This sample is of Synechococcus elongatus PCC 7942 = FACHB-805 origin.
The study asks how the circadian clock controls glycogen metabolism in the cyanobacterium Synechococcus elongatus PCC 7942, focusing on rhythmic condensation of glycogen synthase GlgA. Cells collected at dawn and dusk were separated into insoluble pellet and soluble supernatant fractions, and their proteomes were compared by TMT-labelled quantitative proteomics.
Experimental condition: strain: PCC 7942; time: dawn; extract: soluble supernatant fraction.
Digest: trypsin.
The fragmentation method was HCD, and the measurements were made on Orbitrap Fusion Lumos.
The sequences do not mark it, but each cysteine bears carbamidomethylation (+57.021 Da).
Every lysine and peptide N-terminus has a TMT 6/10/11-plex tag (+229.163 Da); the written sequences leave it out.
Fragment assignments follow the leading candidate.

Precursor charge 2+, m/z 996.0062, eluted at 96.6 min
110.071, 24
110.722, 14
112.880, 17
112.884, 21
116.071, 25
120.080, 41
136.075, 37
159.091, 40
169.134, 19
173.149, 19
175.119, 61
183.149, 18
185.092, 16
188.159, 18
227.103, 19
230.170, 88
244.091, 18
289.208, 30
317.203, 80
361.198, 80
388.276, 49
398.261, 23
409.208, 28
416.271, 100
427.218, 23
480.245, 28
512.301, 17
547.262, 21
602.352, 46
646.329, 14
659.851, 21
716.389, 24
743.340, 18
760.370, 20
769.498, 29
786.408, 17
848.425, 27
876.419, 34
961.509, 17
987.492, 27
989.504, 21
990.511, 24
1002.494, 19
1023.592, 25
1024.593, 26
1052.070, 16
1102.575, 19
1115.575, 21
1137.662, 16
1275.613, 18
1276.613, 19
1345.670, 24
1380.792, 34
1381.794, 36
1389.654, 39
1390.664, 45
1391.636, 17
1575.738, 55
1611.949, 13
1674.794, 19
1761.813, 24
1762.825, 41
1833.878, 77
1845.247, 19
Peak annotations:
ion	m/z
y1 +R	175.119
y2 +W	361.198
y4 +GE	547.262
y5 +V	646.329
y6 +N	760.370
y8 +LE	1002.494
y9 +L	1115.575
y10 +C	1275.613
y11 +N	1389.654
y12 +W	1575.738
y13 +V	1674.794
b1 +S	317.203
b2 +V	416.271
b3 +W	602.352
b4 +N	716.389
b5 +C	876.419
b6 +L	989.504
b7 +L	1102.575
b9 +EN	1345.670
y6-NH3	743.340
b2-H2O	398.261
a1	289.208
a2	388.276
a5	848.425
a6	961.509
prec-NH3^2	987.492
int EN	244.091
W immonium	159.091
tag ion	230.170
b6 isotope	990.511
y10 isotope	1276.613
y11 isotope	1390.664
Best hit: SVWNCLLENVGEWR
Match probability: 0.99
Elemental formula: C86[13C]4H136N23[15N]O25S
Monoisotopic mass: 1989.9934 Da
Error: +2.2 ppm
Matched intensity: 59%
Cleavages seen: 12 of 13
Protein match: DUF3598 domain-containing protein (Synpcc7942_0574, Q31QR3)
Residues: 3-16
Organism: Synechococcus elongatus
Neutral mass: 1989.998 Da